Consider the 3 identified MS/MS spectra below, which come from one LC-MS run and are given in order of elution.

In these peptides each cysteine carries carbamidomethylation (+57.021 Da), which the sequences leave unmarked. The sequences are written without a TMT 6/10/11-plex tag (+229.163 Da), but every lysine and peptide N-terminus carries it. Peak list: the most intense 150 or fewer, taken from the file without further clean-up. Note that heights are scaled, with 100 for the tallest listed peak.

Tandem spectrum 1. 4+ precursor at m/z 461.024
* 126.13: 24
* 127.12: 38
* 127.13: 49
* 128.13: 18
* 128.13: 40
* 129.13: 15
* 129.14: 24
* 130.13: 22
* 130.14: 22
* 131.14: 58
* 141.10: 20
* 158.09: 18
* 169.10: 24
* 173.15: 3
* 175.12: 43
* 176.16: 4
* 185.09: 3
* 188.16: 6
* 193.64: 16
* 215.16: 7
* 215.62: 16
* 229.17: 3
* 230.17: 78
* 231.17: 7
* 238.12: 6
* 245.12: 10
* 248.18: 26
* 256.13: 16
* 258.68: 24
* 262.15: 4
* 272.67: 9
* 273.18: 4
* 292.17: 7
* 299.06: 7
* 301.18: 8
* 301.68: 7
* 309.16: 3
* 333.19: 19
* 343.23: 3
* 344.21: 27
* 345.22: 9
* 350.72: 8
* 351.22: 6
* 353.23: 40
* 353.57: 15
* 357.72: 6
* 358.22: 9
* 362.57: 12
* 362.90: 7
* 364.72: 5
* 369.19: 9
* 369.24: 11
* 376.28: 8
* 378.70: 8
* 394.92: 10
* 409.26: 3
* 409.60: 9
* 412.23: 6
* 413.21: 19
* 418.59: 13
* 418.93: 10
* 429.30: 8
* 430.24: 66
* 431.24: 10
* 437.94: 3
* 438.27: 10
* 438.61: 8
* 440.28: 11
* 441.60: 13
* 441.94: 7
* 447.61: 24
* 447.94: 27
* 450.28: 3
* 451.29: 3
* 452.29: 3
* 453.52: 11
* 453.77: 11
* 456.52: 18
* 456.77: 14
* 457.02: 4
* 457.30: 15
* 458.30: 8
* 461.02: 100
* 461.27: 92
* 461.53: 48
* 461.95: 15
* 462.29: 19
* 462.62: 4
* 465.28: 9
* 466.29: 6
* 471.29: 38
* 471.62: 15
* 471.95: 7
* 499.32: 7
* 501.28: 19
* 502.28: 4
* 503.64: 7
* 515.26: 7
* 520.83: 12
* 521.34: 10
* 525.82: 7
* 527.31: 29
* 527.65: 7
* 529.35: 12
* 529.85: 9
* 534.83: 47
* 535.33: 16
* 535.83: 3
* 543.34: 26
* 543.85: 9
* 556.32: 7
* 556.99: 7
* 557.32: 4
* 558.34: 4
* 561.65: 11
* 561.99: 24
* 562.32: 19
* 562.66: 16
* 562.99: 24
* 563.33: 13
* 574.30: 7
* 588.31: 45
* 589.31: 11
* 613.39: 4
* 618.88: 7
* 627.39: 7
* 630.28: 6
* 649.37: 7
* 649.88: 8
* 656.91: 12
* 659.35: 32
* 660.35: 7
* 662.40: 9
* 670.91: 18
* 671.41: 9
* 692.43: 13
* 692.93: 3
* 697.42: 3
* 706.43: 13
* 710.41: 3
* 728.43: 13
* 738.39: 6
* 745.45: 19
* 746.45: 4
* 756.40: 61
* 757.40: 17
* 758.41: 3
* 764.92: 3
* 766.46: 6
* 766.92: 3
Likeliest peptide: RASPSKPASAPASR (very strong)
Fragment matches: 175.12: y1, 262.15: y2, 333.19: y3, 430.24: y4, 215.62: y4 2+, 501.28: y5, 588.31: y6, 659.35: y7, 756.40: y8, 378.70: y8 2+, 649.37: y11 2+, 193.64: b1 2+, 272.67: b3 2+, 728.43: b5, 364.72: b5 2+, 543.34: b6 2+, 362.57: b6 3+, 394.92: b7 3+, 627.39: b8 2+, 418.59: b8 3+, 670.91: b9 2+, 447.61: b9 3+, 706.43: b10 2+, 471.29: b10 3+, 503.64: b11 3+, 527.31: b12 3+, 158.09: y1-NH3, 245.12: y2-NH3, 412.23: y4-H2O, 413.21: y4-NH3, 738.39: y8-H2O, 440.28: b2-NH3, 710.41: b5-H2O, 534.83: b6-NH3 2+, 618.88: b8-NH3 2+, 662.40: b9-NH3 2+, 697.42: b10-H2O 2+, 456.52: precursor-H2O 4+, 461.02: precursor 4+, 141.10: int(PA-CO), 169.10: int(PA), 185.09: int(SP), 238.12: int(ASP-H2O), 256.13: int(ASP), 613.39: int(SKPA), 230.17: cleaved tag, 126.13: reporter ion, 127.12: reporter ion, 127.13: reporter ion, 128.13: reporter ion, 128.13: reporter ion, 129.13: reporter ion, 129.14: reporter ion, 130.13: reporter ion, 130.14: reporter ion, 131.14: reporter ion, 231.17: cleaved tag isotope, 273.18: b3 2+ isotope, 362.90: b6 3+ isotope, 418.93: b8 3+ isotope, 431.24: y4 isotope, 447.94: b9 3+ isotope, 456.77: precursor-H2O 4+ isotope, 457.02: precursor-H2O 4+ 2nd isotope, 461.27: precursor 4+ isotope, 461.53: precursor 4+ 2nd isotope, 471.62: b10 3+ isotope, 471.95: b10 3+ 2nd isotope, 502.28: y5 isotope, 527.65: b12 3+ isotope, 535.33: b6-NH3 2+ isotope, 535.83: b6-NH3 2+ 2nd isotope, 543.85: b6 2+ isotope, 589.31: y6 isotope, 649.88: y11 2+ isotope, 660.35: y7 isotope, 671.41: b9 2+ isotope, 757.40: y8 isotope, 758.41: y8 2nd isotope

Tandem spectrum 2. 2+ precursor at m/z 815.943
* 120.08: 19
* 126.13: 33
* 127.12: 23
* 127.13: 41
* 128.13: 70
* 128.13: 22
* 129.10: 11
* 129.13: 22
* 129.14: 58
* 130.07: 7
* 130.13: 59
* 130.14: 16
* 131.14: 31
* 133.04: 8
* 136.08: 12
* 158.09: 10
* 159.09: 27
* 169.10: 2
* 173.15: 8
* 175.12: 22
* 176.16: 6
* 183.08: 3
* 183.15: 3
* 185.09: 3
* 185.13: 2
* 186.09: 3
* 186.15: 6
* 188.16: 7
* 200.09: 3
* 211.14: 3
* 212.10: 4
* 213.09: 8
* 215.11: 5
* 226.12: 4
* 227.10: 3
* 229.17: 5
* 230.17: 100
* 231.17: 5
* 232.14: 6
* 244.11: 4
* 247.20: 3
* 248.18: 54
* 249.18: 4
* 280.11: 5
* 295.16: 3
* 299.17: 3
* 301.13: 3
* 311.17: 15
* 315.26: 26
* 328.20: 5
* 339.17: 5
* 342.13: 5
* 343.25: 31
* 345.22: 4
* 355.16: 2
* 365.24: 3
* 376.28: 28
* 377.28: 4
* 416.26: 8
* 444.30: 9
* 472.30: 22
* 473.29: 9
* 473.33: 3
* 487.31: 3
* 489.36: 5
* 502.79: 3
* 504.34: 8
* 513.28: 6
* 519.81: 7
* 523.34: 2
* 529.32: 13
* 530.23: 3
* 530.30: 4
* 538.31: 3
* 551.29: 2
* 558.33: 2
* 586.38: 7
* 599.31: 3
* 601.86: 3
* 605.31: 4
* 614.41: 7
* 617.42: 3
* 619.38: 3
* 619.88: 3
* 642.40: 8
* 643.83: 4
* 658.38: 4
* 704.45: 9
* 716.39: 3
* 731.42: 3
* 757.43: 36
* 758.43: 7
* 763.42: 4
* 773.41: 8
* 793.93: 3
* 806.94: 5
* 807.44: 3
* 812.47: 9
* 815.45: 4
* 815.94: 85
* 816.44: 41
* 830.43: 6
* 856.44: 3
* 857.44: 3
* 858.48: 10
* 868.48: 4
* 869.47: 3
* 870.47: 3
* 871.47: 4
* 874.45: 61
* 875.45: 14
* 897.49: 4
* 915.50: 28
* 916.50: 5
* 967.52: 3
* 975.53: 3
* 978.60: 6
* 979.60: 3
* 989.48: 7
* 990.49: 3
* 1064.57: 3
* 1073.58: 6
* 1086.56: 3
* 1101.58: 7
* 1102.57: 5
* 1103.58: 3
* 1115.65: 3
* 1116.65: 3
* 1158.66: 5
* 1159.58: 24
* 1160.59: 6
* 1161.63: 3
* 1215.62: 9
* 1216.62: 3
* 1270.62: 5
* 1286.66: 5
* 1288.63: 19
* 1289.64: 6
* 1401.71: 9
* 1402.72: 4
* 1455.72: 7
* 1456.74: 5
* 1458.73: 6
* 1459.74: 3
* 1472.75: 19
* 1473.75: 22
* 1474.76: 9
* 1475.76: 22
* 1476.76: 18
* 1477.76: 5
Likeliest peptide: LEGLDTGWNALGR (very strong)
Fragment matches: 175.12: y1, 232.14: y2, 345.22: y3, 416.26: y4, 530.30: y5, 716.39: y6, 773.41: y7, 874.45: y8, 989.48: y9, 1159.58: y11, 1288.63: y12, 343.25: b1, 472.30: b2, 529.32: b3, 642.40: b4, 757.43: b5, 858.48: b6, 915.50: b7, 1101.58: b8, 1215.62: b9, 1286.66: b10, 158.09: y1-NH3, 215.11: y2-NH3, 328.20: y3-NH3, 513.28: y5-NH3, 856.44: y8-H2O, 1270.62: y12-H2O, 897.49: b7-H2O, 315.26: a1, 444.30: a2, 614.41: a4, 1073.58: a8, 806.94: precursor-H2O 2+, 815.94: precursor 2+, 185.13: int(AL), 186.09: int(NA), 244.11: int(GW), 299.17: int(NAL), 301.13: int(WN), 159.09: imm. W, 230.17: cleaved tag, 126.13: reporter ion, 127.12: reporter ion, 127.13: reporter ion, 128.13: reporter ion, 128.13: reporter ion, 129.13: reporter ion, 129.14: reporter ion, 130.13: reporter ion, 130.14: reporter ion, 131.14: reporter ion, 231.17: cleaved tag isotope, 758.43: b5 isotope, 807.44: precursor-H2O 2+ isotope, 816.44: precursor 2+ isotope, 875.45: y8 isotope, 916.50: b7 isotope, 990.49: y9 isotope, 1102.57: b8 isotope, 1103.58: b8 2nd isotope, 1160.59: y11 isotope, 1216.62: b9 isotope, 1289.64: y12 isotope

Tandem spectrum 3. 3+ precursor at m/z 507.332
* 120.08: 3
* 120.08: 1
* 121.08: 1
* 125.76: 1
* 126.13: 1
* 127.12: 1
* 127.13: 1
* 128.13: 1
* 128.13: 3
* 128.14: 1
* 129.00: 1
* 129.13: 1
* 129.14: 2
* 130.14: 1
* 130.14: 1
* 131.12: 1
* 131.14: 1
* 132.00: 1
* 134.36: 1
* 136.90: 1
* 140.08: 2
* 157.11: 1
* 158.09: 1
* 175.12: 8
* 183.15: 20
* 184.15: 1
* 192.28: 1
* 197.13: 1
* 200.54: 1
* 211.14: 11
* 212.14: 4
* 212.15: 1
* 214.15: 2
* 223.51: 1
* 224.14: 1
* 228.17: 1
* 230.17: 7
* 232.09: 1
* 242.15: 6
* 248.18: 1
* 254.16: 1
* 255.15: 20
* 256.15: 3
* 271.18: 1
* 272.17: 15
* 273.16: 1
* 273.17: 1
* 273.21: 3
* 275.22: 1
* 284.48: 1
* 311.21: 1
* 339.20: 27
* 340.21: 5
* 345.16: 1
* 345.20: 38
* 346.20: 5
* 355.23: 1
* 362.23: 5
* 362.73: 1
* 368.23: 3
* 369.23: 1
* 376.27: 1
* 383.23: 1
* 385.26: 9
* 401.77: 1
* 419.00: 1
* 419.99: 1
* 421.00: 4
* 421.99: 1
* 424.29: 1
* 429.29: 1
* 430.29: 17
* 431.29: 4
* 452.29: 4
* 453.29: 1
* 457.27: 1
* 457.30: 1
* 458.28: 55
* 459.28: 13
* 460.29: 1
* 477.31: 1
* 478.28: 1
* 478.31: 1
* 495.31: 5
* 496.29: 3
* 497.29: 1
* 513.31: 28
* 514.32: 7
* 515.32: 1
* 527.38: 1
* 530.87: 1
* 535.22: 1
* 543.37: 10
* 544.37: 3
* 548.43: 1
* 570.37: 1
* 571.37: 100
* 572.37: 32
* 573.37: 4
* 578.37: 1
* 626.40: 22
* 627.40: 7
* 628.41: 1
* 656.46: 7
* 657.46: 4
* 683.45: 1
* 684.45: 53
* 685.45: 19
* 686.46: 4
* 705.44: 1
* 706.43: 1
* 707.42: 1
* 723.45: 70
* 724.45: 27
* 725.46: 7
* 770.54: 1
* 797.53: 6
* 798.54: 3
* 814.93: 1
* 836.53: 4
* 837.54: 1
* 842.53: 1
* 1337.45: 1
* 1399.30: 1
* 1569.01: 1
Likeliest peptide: DILLLPLQLPR (very strong)
Fragment matches: 175.12: y1, 272.17: y2, 385.26: y3, 513.31: y4, 626.40: y5, 723.45: y6, 362.23: y6 2+, 836.53: y7, 345.20: b1, 458.28: b2, 571.37: b3, 684.45: b4, 797.53: b5, 157.11: y1-H2O, 158.09: y1-NH3, 254.16: y2-H2O, 255.15: y2-NH3, 368.23: y3-NH3, 495.31: y4-H2O, 496.29: y4-NH3, 706.43: y6-NH3, 430.29: a2, 543.37: a3, 656.46: a4, 183.15: int(LP-CO), 211.14: int(LP), 214.15: int(LQ-CO), 242.15: int(LQ), 339.20: int(PLQ), 355.23: int(LQL), 452.29: int(LPLQ), 230.17: cleaved tag, 126.13: reporter ion, 127.12: reporter ion, 127.13: reporter ion, 128.13: reporter ion, 128.13: reporter ion, 128.14: reporter ion, 129.13: reporter ion, 129.14: reporter ion, 130.14: reporter ion, 130.14: reporter ion, 131.14: reporter ion, 184.15: int(LP-CO) isotope, 212.15: int(LP) isotope, 256.15: y2-NH3 isotope, 273.17: y2 isotope, 340.21: int(PLQ) isotope, 346.20: b1 isotope, 362.73: y6 2+ isotope, 369.23: y3-NH3 isotope, 431.29: a2 isotope, 453.29: int(LPLQ) isotope, 459.28: b2 isotope, 460.29: b2 2nd isotope, 497.29: y4-NH3 isotope, 514.32: y4 isotope, 515.32: y4 2nd isotope, 544.37: a3 isotope, 572.37: b3 isotope, 573.37: b3 2nd isotope, 627.40: y5 isotope, 628.41: y5 2nd isotope, 657.46: a4 isotope, 685.45: b4 isotope, 686.46: b4 2nd isotope, 724.45: y6 isotope, 725.46: y6 2nd isotope, 798.54: b5 isotope, 837.54: y7 isotope

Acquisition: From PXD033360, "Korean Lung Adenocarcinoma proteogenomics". Source organism: Homo sapiens. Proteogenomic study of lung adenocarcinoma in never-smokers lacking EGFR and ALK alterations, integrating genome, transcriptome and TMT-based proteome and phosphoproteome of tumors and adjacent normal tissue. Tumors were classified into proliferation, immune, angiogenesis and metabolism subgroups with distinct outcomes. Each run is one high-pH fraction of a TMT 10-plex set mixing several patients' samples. Sample details: material: lung tissue; clinical group: never-smoker lung adenocarcinoma without EGFR or ALK alteration; extract: tryptic peptides, high-pH reversed-phase fraction, global proteome; fraction: 2. Protein cleavage by trypsin. The fragmentation method was HCD, and the measurements were made on Q Exactive.